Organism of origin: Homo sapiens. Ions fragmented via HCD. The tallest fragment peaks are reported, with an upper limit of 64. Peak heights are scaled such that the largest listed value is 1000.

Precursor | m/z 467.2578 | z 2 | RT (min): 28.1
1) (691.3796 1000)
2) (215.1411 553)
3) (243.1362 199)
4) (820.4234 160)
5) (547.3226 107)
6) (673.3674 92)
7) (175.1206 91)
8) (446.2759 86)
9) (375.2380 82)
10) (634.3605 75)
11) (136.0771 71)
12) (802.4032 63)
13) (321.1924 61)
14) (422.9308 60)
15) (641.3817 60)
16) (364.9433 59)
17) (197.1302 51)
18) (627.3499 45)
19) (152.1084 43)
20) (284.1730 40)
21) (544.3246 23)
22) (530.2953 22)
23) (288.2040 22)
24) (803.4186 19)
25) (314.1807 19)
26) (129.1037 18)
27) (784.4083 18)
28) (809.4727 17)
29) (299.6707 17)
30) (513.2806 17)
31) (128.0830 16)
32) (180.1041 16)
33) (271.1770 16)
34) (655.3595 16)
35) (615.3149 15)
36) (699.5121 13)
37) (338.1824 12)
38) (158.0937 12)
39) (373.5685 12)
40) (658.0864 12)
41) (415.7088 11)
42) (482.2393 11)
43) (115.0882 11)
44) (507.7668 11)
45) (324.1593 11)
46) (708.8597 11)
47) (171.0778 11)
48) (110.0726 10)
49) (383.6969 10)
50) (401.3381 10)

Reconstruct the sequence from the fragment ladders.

A precursor at m/z 467.2578 with charge 2+ means a neutral mass of 932.501 Da.

Start at 19.018 (water plus a proton) and follow the y series from the C-terminus:
y1 175.1206: +156.1028 = R
y2 288.2040: +113.0834 = L/I
y3 375.2380: +87.0340 = S
y4 446.2759: +71.0379 = A
y5 547.3226: +101.0467 = T
y6 634.3605: +87.0379 = S
y7 691.3796: +57.0191 = G
y8 820.4234: +129.0438 = E
MH+ - last y ion: 113.08 = L/I

Spectrum assigned to LEGSTASLR (calc. 932.493 Da). Caveat: nothing in these steps tells L from I.

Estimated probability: 0.99
Identified fragments:
175.1206 y_1
288.2040 y_2
375.2380 y_3
446.2759 y_4
547.3226 y_5
634.3605 y_6
691.3796 y_7
820.4234 y_8
243.1362 b_2
158.0937 y_1-17
271.1770 y_2-17
530.2953 y_5-17
673.3674 y_7-18
215.1411 a_2